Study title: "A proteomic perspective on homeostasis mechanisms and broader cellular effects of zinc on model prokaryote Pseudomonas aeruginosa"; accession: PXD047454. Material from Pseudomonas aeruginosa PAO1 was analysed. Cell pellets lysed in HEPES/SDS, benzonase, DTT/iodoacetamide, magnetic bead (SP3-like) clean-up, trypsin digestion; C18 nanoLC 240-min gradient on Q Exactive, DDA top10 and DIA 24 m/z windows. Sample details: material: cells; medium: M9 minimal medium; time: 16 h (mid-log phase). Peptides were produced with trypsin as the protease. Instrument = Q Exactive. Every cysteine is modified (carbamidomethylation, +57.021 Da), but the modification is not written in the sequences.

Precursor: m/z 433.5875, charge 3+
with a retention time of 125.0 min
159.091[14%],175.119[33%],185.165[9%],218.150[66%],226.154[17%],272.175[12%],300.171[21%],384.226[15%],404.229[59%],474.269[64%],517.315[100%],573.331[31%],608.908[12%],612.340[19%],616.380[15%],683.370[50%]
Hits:
- KPTGLDAVLWAK: 99%
Modifications: none; Chemical formula: C61H99N15O16; Precursor error: +1.0 ppm; Share of listed intensity explained: 72%; Cleavages seen: 7 of 11; From protein: Imidazole glycerol phosphate synthase subunit hisF1 (hisF1, Q9HU44); Location: 153-164; Observed mass: 1297.741 Da
Fragment assignments: [(159.091, "W immonium"), (218.150, "y(2)"), (226.154, "b(2)"), (272.175, "int LW-CO"), (300.171, "int LW"), (384.226, "b(4)"), (404.229, "y(3)"), (517.315, "y(4)"), (612.340, "b(6)"), (616.380, "y(5)"), (683.370, "b(7)")]